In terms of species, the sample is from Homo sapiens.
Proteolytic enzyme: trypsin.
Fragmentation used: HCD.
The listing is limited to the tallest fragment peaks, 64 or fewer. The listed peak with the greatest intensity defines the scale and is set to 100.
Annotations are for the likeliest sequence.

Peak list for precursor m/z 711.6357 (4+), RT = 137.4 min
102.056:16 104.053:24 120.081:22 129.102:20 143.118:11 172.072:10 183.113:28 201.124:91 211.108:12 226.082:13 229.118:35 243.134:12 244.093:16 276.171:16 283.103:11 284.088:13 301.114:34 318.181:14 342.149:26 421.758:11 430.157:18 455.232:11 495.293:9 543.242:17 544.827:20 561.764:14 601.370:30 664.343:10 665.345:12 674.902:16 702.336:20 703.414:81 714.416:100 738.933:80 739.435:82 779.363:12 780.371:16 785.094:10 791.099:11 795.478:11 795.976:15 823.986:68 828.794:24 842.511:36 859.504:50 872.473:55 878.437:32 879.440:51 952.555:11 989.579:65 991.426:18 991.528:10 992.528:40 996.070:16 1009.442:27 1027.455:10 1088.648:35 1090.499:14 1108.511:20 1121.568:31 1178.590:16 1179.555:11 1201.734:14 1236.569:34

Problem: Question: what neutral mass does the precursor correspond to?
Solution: 2842.514 Da, calculated as (m/z − 1.00728) × 4.

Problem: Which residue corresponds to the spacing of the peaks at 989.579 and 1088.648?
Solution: The spacing comes out at 99.069. That corresponds to valine (V), residue mass 99.068.

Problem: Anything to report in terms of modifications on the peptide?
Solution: No, there is none to report.

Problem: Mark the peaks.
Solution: 714.416 (y6+), 842.511 (y7+), 421.758 (y7++), 989.579 (y8+), 495.293 (y8++), 1088.648 (y9+), 544.827 (y9++), 1201.734 (y10+), 601.370 (y10++), 674.902 (y11++), 703.414 (y12++), 738.933 (y13++), 795.478 (y14++), 823.986 (y15++), 859.504 (y16++), 952.555 (y18++), 996.070 (y19++), 791.099 (y22+++), 828.794 (y23+++), 872.473 (y24+++), 229.118 (b2+), 1027.455 (b9+), 878.437 (b17++), 211.108 (b2-H2O+), 342.149 (b3-H2O+), 455.232 (b4-H2O+), 1009.442 (b9-H2O+), 1108.511 (b10-H2O+), 1179.555 (b11-H2O+), 1236.569 (b12-H2O+), 102.056 (a1+), 201.124 (a2+), 226.082 (internal EN-H2O), 243.134 (internal LE), 244.093 (internal EN), 276.171 (internal FK), 318.181 (internal GFL), 104.053 (M immonium), 120.081 (F immonium), 739.435 (y13++ M+1), 795.976 (y14++ M+1)

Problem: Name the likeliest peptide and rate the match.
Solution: EVMLENHSSVAGLAGFLVFKPELISR (99%)

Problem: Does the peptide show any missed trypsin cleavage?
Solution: None.

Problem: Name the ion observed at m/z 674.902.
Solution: At m/z 674.902 the ion is y11++, which denotes the last 11 residues (FLVFKPELISR), charge 2+.